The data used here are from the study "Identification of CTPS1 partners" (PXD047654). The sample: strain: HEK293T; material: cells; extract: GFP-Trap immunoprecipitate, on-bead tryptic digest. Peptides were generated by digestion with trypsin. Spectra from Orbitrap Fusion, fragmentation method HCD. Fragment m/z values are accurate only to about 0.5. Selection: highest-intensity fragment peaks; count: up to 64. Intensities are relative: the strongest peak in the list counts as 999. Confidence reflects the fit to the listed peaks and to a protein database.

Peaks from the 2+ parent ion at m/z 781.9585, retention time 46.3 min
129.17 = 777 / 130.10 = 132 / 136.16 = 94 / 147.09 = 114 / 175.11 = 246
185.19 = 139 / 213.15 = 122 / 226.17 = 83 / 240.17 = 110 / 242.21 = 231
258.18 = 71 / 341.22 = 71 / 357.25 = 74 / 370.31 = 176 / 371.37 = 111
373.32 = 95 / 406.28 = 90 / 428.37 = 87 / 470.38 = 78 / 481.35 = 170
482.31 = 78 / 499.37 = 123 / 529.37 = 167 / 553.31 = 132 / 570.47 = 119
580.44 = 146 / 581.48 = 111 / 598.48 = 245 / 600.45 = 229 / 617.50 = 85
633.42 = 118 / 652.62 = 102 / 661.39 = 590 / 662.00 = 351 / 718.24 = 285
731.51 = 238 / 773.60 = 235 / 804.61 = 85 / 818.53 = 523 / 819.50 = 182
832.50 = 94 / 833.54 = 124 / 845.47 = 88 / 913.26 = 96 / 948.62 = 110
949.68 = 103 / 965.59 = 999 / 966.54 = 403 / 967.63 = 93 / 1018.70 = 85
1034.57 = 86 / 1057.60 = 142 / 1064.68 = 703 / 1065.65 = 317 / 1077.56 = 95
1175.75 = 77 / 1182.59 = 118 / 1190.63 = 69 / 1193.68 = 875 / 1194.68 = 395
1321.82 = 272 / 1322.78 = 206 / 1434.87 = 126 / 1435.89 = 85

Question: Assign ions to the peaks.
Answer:
y1 +R: 175.11
y3 +VV: 373.32
y5 +GV: 529.37
y6 +A: 600.45
y7 +M: 731.51
y8 +S: 818.53
y9 +F: 965.59
y10 +V: 1064.68
y11 +E: 1193.68
y12 +K: 1321.82
y12++: 661.39
y13 +L: 1434.87
y13++: 718.24
b2 +KL: 242.21
b3 +K: 370.31
b4 +E: 499.37
b5 +V: 598.48
b7 +FS: 832.50
b9 +MA: 1034.57
b11 +GV: 1190.63
y11-H2O: 1175.75
y12-H2O++: 652.62
b4-H2O: 481.35
b5-H2O: 580.44
a5: 570.47
a7: 804.61
y8 iso1: 819.50
y9 iso1: 966.54
y10 iso1: 1065.65
y11 iso1: 1194.68
y12 iso1: 1322.78
y13 iso1: 1435.89

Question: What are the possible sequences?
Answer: KLKEVFSMAGVVVR
Assignment confidence: very high

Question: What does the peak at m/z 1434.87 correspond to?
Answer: What appears at m/z 1434.87 is y13, namely the last 13 residues (LKEVFSMAGVVVR), charge 1+.

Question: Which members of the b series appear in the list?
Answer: b2, b3, b4, b5, b7, b9 and b11.